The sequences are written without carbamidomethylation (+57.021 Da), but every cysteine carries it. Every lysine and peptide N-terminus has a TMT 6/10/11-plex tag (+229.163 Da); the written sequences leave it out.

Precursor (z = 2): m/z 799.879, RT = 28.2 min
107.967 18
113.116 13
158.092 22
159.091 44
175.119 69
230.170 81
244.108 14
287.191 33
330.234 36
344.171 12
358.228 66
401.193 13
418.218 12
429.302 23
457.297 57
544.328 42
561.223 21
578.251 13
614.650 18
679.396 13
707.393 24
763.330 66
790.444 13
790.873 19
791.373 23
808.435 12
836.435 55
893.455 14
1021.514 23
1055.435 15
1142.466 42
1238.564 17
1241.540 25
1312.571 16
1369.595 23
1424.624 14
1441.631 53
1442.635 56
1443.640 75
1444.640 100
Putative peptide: GAVSYEGQCGWR
How sure: 0.99
Other candidates: nothing close
PTMs: only the fixed ones
Formula: C66[13C]4H104N19[15N]O21S
Calculated monoisotopic mass: 1597.7510 Da
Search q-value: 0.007
Measured neutral mass: 1597.743 Da
Peptide ends: one end was not made by the enzyme
Residues the ladder does not order: none
Interpreted peaks: y1-NH3+ 158.092; imm W 159.091; y1+ 175.119; cleaved tag 230.170; int. GW 244.108; b1+ 287.191; a2+ 330.234; y2-NH3+ 344.171; b2+ 358.228; y3-NH3+ 401.193; y3+ 418.218; a3+ 429.302; b3+ 457.297; b4+ 544.328; y4-NH3+ 561.223; y4+ 578.251; a5+ 679.396; b5+ 707.393; y6+ 763.330; prec-H2O++ 790.873; prec-NH3++ 791.373; a6+ 808.435; b6+ 836.435; b7+ 893.455; b8+ 1021.514; y8+ 1055.435; y9+ 1142.466; b10+ 1238.564; y10+ 1241.540; y11+ 1312.571

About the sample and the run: The analysed material came from Eriocheir sinensis. Sample details: material: androgenic gland. Digested with trypsin. Instrument: Q Exactive HF (fragmentation by HCD).